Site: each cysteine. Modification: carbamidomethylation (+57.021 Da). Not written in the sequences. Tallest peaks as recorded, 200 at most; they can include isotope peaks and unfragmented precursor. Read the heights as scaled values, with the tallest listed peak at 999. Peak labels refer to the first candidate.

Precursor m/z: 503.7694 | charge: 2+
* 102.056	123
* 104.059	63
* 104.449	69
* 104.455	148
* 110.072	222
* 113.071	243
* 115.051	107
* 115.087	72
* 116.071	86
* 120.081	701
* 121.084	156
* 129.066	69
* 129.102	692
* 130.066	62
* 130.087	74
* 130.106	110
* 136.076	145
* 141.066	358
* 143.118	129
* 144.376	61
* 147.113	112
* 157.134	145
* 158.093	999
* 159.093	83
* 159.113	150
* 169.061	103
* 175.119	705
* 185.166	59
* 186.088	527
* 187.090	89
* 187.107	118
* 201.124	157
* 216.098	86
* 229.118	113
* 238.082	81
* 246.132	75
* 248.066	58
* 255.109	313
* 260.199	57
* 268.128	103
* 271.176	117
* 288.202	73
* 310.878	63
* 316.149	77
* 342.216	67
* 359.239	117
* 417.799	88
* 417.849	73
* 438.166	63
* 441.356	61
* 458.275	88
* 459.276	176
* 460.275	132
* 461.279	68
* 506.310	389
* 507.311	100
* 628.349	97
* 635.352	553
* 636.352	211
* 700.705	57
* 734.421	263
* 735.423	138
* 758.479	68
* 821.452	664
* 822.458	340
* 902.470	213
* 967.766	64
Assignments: 175.119 y1 +R, 288.202 y2 +L, 359.239 y3 +A, 506.310 y4 +F, 635.352 y5 +E, 734.421 y6 +V, 821.452 y7 +S, 186.088 b2 +NA, 271.176 y2-NH3, 342.216 y3-NH3, 169.061 b2-NH3, 255.109 b3-H2O, 158.093 a2, 159.113 internal SV-CO, 187.107 internal SV, 201.124 internal VE-CO, 229.118 internal VE, 316.149 internal SVE, 102.056 imm(E), 120.081 imm(F), 121.084 imm(F) isotope, 187.090 b2 isotope, 507.311 y4 isotope, 636.352 y5 isotope, 735.423 y6 isotope, 822.458 y7 isotope
Possible identities:
- NASVEFALR	secure
Theoretical neutral mass: 1005.5243 Da
Precursor mass error: -0.1 ppm
Cleavages seen: 7 of 8
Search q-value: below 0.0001
Protein: Competence/damage-inducible protein CinA (cinA, A0ABR4RHA1)
Residues whose order the peaks leave open: N1-A2

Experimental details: Sample species: Bordetella bronchiseptica. Experimental condition: material: cells; medium: Stainer-Scholte medium. Enzyme: trypsin. Spectra were acquired on Q Exactive.